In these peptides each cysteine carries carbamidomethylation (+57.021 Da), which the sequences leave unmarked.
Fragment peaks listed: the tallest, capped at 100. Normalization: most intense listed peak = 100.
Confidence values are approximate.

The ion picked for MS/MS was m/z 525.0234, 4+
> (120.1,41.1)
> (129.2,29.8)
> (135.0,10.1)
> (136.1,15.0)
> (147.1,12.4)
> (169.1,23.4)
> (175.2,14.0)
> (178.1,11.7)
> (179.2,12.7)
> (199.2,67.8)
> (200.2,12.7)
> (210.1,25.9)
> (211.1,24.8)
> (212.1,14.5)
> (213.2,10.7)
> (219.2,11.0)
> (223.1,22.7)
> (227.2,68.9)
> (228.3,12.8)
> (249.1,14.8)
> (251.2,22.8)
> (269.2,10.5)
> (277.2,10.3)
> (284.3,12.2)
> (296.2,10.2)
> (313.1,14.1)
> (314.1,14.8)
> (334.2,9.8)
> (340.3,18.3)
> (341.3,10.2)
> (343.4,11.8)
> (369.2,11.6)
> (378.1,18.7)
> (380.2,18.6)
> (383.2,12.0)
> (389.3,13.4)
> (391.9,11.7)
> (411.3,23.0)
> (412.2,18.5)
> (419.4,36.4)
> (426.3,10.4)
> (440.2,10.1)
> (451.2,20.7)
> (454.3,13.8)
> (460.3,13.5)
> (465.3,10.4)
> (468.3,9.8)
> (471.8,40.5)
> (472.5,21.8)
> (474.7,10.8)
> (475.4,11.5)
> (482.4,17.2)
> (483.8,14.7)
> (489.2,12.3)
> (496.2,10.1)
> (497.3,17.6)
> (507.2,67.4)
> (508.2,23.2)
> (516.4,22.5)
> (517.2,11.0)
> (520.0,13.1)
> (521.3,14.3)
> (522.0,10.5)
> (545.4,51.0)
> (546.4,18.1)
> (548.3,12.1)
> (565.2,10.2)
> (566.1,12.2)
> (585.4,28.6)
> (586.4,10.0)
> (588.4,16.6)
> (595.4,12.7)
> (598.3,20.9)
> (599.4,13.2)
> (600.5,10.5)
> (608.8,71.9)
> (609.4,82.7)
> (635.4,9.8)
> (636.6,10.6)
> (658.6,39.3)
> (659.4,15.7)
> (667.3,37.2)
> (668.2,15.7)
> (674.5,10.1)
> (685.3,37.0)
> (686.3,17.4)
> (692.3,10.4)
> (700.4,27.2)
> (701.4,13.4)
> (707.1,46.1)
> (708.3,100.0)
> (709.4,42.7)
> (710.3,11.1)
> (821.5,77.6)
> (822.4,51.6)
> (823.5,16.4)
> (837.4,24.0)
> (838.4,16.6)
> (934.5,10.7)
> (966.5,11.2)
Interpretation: LHEAFSPVSYQ[+0.9840]HDLALLR, probability 0.95
Precursor mass error: -2.2 ppm
Bonds covered: 13 of 17
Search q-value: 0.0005
Taxon: Homo sapiens
Observed mass: 2096.064 Da
Order not fixed by the main ion series: L1-H2, S9-Y10, A15-L17
Peak annotations:
* 175.2 = y1 +R
* 472.5 = y4 +ALL
* 585.4 = y5 +L
* 700.4 = y6 +D
* 837.4 = y7 +H
* 419.4 = y7++
* 966.5 = y8 +Q[+0.9840]
* 608.8 = y10++ +SY
* 658.6 = y11++ +V
* 707.1 = y12++ +P
* 471.8 = y12+++
* 251.2 = b2 +LH
* 380.2 = b3 +E
* 451.2 = b4 +A
* 598.3 = b5 +F
* 685.3 = b6 +S
* 343.4 = b6++
* 391.9 = b7++ +P
* 667.3 = b6-H2O
* 223.1 = a2
* 120.1 = F immonium
* 136.1 = Y immonium
* 586.4 = y5 isotope
* 668.2 = b6-H2O isotope
* 686.3 = b6 isotope
* 701.4 = y6 isotope
* 838.4 = y7 isotope

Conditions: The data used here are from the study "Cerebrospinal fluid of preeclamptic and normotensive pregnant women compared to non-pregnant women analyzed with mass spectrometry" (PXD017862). Sample species: Homo sapiens. The protease used was trypsin. Data were collected with HCD fragmentation on Orbitrap Fusion Lumos. Fragment m/z values are accurate only to about 0.5.